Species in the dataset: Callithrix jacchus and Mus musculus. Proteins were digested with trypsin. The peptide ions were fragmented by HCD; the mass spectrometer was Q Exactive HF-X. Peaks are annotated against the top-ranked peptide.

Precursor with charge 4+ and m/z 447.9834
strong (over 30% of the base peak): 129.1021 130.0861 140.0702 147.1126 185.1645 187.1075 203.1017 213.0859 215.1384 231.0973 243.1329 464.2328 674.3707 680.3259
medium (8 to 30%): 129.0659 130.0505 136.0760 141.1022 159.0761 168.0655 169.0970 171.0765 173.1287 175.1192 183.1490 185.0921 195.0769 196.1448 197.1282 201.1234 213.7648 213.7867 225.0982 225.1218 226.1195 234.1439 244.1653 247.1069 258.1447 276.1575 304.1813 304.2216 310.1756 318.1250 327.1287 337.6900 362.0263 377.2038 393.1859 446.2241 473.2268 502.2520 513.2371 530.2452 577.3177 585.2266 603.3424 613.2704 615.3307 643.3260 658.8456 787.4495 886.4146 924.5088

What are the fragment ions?
147.1126 -> y1 +K, 276.1575 -> y2 +E, 377.2038 -> y3 +T, 464.2328 -> y4 +S, 577.3177 -> y5 +L, 674.3707 -> y6 +P, 337.6900 -> y6²⁺, 787.4495 -> y7 +L, 924.5088 -> y8 +H, 658.8456 -> y12²⁺, 243.1329 -> b2 +IE, 473.2268 -> b4 +TE, 129.1021 -> y1-H2O, 130.0861 -> y1-NH3, 258.1447 -> y2-H2O, 446.2241 -> y4-H2O, 225.1218 -> b2-H2O, 215.1384 -> a2, 393.1859 -> internal-PASH, 530.2452 -> internal-PASHH, 643.3260 -> internal-PASHHL

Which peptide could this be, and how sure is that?
#1 IETEPASHHLPLSTEK [99%]

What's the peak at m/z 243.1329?
m/z 243.1329 is due to b2, that is, the first 2 residues (IE), charge 1+.

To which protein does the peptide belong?
Band 4.1-like protein 3 (EPB41L3, U3FRC1, Callithrix jacchus), residues 833 to 848.